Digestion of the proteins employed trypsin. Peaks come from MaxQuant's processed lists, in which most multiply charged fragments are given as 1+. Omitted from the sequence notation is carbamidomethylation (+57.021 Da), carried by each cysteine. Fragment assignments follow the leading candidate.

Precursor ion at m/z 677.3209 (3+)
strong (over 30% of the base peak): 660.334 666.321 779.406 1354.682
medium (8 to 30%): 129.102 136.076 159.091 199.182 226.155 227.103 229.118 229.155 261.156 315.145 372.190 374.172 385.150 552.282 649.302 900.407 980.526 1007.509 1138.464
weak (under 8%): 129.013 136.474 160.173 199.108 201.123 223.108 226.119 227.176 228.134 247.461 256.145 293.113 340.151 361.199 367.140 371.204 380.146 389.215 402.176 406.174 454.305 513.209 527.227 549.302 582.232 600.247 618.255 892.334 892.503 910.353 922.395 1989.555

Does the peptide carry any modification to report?
Negative.

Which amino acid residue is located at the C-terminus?
K, that is, lysine.

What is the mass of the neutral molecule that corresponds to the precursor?
Using (m/z − 1.00728) × 3, the mass is 2028.941 Da.

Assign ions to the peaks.
261.156 y2; 389.215 y3; 552.282 y4; 666.321 y5; 779.406 y6; 892.503 y7; 1007.509 y8; 618.255 b5; 910.353 b7; 1138.464 b9; 129.102 y1-H2O; 371.204 y3-H2O; 372.190 y3-NH3; 649.302 y5-NH3; 385.150 b3-H2O; 513.209 b4-H2O; 600.247 b5-H2O; 892.334 b7-H2O; 199.182 int(LI-CO); 201.123 int(LD-CO); 227.176 int(LI); 228.134 int(IN); 229.118 int(LD); 293.113 int(YE); 315.145 int(WQ); 380.146 int(SYE); 402.176 int(SWQ); 406.174 int(NYQ); 136.076 imm. Y; 159.091 imm. W

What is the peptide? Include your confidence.
1. ESWQSYELDLINYQNK (99%)

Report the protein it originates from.
Dynein heavy chain, cytoplasmic (LOC118274050, A0A9R0EEP0, Spodoptera frugiperda), residues 1460 to 1475 (shared; other genes: 2).

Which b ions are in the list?
b5, b7 and b9.

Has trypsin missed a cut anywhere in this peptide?
Missed cleavages: none.

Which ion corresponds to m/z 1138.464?
It is b9 at m/z 1138.464: the first 9 residues (ESWQSYELD), charge 1+.